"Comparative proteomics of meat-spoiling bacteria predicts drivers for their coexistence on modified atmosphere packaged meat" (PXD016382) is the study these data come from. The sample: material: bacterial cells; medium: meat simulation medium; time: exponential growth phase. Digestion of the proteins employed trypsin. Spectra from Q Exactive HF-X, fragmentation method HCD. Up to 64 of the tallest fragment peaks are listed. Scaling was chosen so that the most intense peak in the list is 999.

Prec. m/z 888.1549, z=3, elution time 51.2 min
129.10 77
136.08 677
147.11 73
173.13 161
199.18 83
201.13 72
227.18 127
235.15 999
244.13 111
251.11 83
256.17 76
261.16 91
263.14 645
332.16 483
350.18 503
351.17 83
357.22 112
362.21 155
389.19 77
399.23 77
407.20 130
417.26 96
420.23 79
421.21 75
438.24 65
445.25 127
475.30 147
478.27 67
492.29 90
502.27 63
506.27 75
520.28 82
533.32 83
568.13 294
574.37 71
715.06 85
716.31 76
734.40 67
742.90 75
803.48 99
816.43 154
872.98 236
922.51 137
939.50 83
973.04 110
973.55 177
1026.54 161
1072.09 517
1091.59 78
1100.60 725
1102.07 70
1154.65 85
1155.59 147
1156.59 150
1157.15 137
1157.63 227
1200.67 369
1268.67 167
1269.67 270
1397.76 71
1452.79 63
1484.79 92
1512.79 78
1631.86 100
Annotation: y1-H2O (129.10), imm. Y (136.08), y1 (147.11), int. SL-CO (173.13), int. SL (201.13), a2 (235.15), y2-NH3 (244.13), int. YS (251.11), y2 (261.16), b2 (263.14), b3-H2O (332.16), b3 (350.18), y3 (362.21), int. PTTV (399.23), int. YSLG (421.21), b4-H2O (445.25), y4 (475.30), a5 (492.29), b5-H2O (502.27), b5 (520.28), y5 (574.37), y14 2+ (742.90), y15 2+ (816.43), y16 2+ (872.98), y17 2+ (922.51), y18 2+ (973.04), y20 2+ (1072.09), y21-H2O 2+ (1091.59), y21 2+ (1100.60), y22 2+ (1157.15), y23 2+ (1200.67), y13 (1397.76), y14 (1484.79), y15 (1631.86)
Candidate sequences: {"VYSLGPTTVIFSGADTHKDVVLTNK": 0.99}
PTMs: none; Theoretical neutral mass: 2661.4014 Da; Error: +15.6 ppm; Intensity explained: 69%; Cleavages seen: 15 of 24; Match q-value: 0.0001; Neutral mass: 2661.443 Da; Residues the ladder does not order: V1-Y2, P6-T7, G13-V20